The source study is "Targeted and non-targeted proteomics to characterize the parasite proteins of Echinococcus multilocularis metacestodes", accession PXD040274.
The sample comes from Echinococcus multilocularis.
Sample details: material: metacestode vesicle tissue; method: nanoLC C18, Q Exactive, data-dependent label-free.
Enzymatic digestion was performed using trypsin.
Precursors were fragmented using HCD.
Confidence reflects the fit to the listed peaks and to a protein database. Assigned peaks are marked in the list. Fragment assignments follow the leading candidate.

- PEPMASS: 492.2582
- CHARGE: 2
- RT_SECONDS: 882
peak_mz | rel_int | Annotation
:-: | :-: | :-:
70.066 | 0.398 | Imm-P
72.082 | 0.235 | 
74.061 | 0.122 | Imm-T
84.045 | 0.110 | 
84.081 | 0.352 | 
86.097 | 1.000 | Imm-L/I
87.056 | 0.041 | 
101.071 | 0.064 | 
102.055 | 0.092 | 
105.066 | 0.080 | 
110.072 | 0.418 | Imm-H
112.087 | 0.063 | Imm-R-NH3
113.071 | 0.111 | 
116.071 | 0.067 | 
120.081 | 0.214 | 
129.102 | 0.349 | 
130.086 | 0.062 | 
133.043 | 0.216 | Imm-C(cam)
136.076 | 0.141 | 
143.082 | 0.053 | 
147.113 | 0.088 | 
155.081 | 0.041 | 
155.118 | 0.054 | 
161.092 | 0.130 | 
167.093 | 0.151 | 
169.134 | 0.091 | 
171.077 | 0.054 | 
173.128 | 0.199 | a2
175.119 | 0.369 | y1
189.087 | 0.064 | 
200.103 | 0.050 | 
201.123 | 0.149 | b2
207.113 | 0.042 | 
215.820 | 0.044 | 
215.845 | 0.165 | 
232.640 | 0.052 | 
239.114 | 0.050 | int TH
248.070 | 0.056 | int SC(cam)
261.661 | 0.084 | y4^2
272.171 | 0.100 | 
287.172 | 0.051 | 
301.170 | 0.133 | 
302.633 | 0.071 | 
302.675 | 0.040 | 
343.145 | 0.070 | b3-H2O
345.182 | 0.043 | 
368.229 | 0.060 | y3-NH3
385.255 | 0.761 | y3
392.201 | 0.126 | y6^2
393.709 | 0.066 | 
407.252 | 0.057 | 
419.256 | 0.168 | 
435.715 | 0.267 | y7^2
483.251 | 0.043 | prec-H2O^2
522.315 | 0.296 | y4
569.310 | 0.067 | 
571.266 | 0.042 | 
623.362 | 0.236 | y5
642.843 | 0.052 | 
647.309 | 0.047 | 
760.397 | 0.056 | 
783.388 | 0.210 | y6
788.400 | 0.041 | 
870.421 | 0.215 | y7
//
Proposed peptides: {"LSC(cam)THPIR": "confident, 99%"}
Molecular formula: C41H70N14O12S; Precursor mass error: +0.0 ppm; Bond coverage: 6 of 7; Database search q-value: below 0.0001; Source protein: 14-3-3 protein zeta:delta (EmuJ_001060100, A0A068YL65); Residues the ladder does not order: P6-I7